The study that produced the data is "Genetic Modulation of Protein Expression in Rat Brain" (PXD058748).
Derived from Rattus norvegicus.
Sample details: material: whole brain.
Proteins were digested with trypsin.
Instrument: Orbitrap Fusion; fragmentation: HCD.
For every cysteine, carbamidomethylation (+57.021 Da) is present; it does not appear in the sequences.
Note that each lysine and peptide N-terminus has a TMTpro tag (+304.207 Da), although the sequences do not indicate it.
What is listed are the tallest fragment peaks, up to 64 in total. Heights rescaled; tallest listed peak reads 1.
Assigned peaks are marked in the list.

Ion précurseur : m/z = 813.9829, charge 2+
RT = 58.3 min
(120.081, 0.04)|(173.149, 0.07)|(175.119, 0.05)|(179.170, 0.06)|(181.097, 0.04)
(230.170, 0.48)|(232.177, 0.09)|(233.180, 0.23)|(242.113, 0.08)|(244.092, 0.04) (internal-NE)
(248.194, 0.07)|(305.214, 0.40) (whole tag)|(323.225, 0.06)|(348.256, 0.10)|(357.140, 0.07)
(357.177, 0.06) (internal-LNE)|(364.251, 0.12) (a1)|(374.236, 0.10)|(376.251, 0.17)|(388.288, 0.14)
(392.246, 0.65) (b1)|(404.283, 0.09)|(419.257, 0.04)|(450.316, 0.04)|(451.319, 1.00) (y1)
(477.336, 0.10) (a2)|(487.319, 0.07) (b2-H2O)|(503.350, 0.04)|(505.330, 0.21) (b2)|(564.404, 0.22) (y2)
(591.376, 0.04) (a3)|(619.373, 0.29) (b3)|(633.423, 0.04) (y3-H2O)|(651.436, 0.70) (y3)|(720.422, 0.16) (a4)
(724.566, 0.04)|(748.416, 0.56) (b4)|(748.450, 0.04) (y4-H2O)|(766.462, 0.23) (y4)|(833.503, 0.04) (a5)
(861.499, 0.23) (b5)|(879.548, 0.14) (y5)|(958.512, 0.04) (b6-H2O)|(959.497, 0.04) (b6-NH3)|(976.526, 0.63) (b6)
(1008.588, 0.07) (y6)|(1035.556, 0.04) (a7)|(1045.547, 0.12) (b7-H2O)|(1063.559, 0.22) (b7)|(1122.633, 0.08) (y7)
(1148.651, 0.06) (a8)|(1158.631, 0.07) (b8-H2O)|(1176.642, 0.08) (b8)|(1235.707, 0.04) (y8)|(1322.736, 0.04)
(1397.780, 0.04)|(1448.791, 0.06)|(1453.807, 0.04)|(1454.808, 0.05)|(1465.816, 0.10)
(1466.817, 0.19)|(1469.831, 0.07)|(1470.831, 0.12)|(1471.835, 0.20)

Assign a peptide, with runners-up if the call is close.
SLNELDSLK (prob. 0.99)

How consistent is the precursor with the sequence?
Using the theoretical m/z of 813.9815, one obtains an error of +1.7 ppm.